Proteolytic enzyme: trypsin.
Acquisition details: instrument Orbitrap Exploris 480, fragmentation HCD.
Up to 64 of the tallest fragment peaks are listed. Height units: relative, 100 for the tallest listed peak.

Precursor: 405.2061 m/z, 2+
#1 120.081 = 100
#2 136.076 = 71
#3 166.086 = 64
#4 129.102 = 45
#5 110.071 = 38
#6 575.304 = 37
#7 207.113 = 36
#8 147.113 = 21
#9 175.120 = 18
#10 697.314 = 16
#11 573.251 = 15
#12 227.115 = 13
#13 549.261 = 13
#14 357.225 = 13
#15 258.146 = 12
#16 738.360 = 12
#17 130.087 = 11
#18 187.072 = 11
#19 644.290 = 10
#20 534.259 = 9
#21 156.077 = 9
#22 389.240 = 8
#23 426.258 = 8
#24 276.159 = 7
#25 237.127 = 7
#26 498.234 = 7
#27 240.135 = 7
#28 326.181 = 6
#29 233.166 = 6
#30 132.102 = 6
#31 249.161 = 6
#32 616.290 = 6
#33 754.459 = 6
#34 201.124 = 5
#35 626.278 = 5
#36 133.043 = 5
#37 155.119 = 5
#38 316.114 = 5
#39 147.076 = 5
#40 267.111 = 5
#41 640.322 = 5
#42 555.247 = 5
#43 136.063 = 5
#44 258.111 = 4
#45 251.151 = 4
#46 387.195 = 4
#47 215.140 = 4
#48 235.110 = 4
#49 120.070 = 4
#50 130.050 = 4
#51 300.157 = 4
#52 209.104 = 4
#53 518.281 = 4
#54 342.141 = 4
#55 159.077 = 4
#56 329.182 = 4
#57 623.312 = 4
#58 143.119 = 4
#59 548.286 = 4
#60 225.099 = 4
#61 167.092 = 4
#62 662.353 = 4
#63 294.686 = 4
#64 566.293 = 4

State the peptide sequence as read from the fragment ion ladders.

The precursor sits at m/z 405.2061 with charge 2+, so the neutral mass is 808.398 Da.

We read the y series from the C-terminus, starting from water plus a proton (19.018):
y1 147.113: +128.095 = K
y2 276.159: +129.046 = E
y3 389.240: +113.081 = L/I
y4 518.281: +129.041 = E
y5 575.304: +57.023 = G
y6 738.360: +163.056 = Y
MH+ - last y ion: 71.04 = A

Reading the b ions from the N-terminus, with a proton (1.007) as the start:
b2 235.110: +234.103 = a gap that could be A + Y, or F + S, or H + P
b? 534.259: +299.149 = a gap that could be L/I + W
From the end of the b ladder to the whole peptide (MH+, less water): 257.14 = a gap that could be A + W, or E + K, or R + T

The peptide assignment is AYGELEK, for which the calculated mass is 808.397 Da. The steps do not tell L from I, so the letters chosen there are not shown by the ladders.

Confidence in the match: 99%
Matched peaks:
136.076,immonium Y
129.102,y1-H2O
575.304,y5
207.113,a2
147.113,y1
258.146,y2-H2O
738.360,y6
130.087,y1-NH3
534.259,b5
389.240,y3
276.159,y2
235.110,b2
300.157,GEL internal
518.281,y4